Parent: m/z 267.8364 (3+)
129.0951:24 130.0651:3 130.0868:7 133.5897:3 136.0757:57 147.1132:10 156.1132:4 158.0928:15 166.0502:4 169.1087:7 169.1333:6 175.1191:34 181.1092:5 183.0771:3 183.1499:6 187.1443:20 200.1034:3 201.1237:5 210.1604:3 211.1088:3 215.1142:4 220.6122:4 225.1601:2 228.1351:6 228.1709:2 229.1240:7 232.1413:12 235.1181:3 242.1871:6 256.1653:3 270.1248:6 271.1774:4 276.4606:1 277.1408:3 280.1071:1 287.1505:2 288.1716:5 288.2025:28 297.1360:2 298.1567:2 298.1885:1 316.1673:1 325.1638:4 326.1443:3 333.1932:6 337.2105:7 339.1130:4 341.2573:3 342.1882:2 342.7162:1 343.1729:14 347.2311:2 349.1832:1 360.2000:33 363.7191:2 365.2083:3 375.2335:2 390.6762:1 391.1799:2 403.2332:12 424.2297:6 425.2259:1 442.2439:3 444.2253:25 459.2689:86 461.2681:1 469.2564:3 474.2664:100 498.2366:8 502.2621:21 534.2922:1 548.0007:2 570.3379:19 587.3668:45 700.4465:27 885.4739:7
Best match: TLKVQGR (very high)
Molecular formula: C34H64N12O10; Matched intensity: 40%; Cleavages seen: 6 of 6; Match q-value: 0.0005; From protein: Inter-alpha-trypsin inhibitor heavy chain H4 (ITIH4, Q3T052); Order not shown by the fragments: none
Interpreted peaks: 459.2689: y4; 587.3668: y5; 175.1191: y1; 360.2000: y3; 700.4465: y6; 187.1443: a2; 570.3379: y5-NH3; 158.0928: y1-NH3; 343.1729: y3-NH3; 232.1413: y2; 215.1142: y2-NH3; 442.2439: y4-NH3; 341.2573: int(LKV); 342.1882: y3-H2O

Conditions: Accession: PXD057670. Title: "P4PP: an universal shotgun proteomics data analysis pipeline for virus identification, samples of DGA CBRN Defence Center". Sample details: strain: Vero; material: cell culture supernatant; extract: SP3 bead-based trypsin digest. The proteins had been digested by trypsin. The instrument used was Q Exactive.